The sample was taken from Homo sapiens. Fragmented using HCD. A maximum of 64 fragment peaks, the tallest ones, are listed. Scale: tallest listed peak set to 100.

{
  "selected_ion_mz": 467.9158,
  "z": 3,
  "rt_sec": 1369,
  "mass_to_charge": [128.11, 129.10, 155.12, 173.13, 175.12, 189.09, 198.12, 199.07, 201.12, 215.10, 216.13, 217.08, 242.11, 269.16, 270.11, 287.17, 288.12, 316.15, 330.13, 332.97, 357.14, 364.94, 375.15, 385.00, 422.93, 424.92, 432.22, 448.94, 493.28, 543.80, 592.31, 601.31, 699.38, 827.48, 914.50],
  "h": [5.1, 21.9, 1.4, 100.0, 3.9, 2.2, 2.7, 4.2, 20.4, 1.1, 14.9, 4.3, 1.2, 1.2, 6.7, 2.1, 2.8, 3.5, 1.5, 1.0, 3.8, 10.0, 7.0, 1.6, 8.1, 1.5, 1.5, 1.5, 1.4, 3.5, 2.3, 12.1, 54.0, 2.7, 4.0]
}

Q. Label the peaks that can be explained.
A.
- a2, 173.13
- y1, 175.12
- internal DT-CO, 189.09
- internal SK-H2O, 198.12
- internal DT-H2O, 199.07
- b2, 201.12
- internal VD, 215.10
- internal SK, 216.13
- internal DT, 217.08
- internal ASK-H2O, 269.16
- internal DTA-H2O, 270.11
- internal ASK, 287.17
- internal DTA, 288.12
- b3, 316.15
- internal DTAS, 375.15
- y3, 432.22
- y9 2+, 493.28
- y10 2+, 543.80
- y11-H2O 2+, 592.31
- y11 2+, 601.31
- y6, 699.38
- y7, 827.48
- y8, 914.50

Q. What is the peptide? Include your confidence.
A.
1. TVDTASKPGLQER (prob. 99%)